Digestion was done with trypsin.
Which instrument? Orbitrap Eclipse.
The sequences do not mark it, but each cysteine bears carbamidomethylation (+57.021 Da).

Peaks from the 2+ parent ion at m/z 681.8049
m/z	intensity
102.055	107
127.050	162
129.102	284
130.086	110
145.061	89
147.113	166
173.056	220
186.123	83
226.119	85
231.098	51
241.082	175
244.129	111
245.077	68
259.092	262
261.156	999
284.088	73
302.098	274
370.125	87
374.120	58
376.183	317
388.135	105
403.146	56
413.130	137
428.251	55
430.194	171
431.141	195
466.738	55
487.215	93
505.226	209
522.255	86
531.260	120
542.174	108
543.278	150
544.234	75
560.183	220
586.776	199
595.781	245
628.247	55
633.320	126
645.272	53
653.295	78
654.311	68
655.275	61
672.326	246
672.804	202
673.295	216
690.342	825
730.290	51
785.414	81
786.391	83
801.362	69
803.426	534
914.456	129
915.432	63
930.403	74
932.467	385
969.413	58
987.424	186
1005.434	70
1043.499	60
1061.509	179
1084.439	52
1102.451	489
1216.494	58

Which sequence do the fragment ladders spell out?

The precursor is at m/z 681.8049, its charge is 2+, and its neutral mass is 1361.595 Da.

y series | from C-terminus | start H2O + H+ (19.018):
y1 147.113: +128.095 = K
y2 261.156: +114.043 = N
y3 376.183: +115.027 = possibly D
y4 505.226: +129.043 = E
y5 633.320: +128.094 = K
y6 690.342: +57.022 = G
y7 803.426: +113.084 = L/I
y8 932.467: +129.041 = E
y9 1061.509: +129.042 = E
End of the y ladder to MH+: 301.09 = a gap that may be D + W (this step gives no order)

For the b series, read from the N-terminus and start from a proton (1.007):
b2 173.056: +172.049 = a gap that may be D + G (this step gives no order)
b3 302.098: +129.042 = E
b4 431.141: +129.043 = E
b5 560.183: +129.042 = E
b7 730.290: +170.107 = a gap that may be A + V, or G + L/I (this step gives no order)
b9 987.424: +257.134 = a gap that may be A + W, or E + K, or R + T (this step gives no order)
b10 1102.451: +115.027 = possibly D
b11 1216.494: +114.043 = N
The last b ion falls 128.10 short of MH+ minus water, which corresponds to K

So far the sequence reads [172.049]EEELGKE[115.027]NK, with masses in place of the unread parts. Read L as L or I.

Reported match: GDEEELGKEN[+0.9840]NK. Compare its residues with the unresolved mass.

- GD: calculated 172.048, observed 172.049
- N[+0.9840]: calculated 115.027, observed 115.027
Its calculated mass is 1361.595 Da, and the precursor gives 1361.595.

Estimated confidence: high, 99%
Fragment annotation: 102.055 [imm E]; 129.102 [y1-H2O]; 130.086 [y1-NH3]; 145.061 [a2]; 147.113 [y1]; 173.056 [b2]; 186.123 [internal-GK]; 231.098 [internal-EE-CO]; 241.082 [internal-EE-H2O]; 244.129 [y2-NH3]; 245.077 [internal-DE]; 259.092 [internal-EE]; 261.156 [y2]; 284.088 [b3-H2O]; 302.098 [b3]; 370.125 [internal-EEE-H2O]; 374.120 [internal-DEE]; 376.183 [y3]; 388.135 [internal-EEE]; 403.146 [a4]; 413.130 [b4-H2O]; 428.251 [internal-ELGK]; 430.194 [internal-GKEN[+0.9840]]; 431.141 [b4]; 466.738 [y8++]; 487.215 [y4-H2O]; 505.226 [y4]; 522.255 [y9-H2O++]; 531.260 [y9++]; 542.174 [b5-H2O]; 560.183 [b5]; 586.776 [y10-H2O++]; 595.781 [y10++]; 633.320 [y5]; 653.295 [y11++]; 672.326 [y6-H2O]; 672.804 [parent-H2O++]; 673.295 [parent-NH3++]; 690.342 [y6]; 730.290 [b7]; 785.414 [y7-H2O]; 803.426 [y7]; 914.456 [y8-H2O]; 932.467 [y8]; 969.413 [b9-H2O]; 987.424 [b9]; 1043.499 [y9-H2O]; 1061.509 [y9]; 1084.439 [b10-H2O]; 1102.451 [b10]; 1216.494 [b11]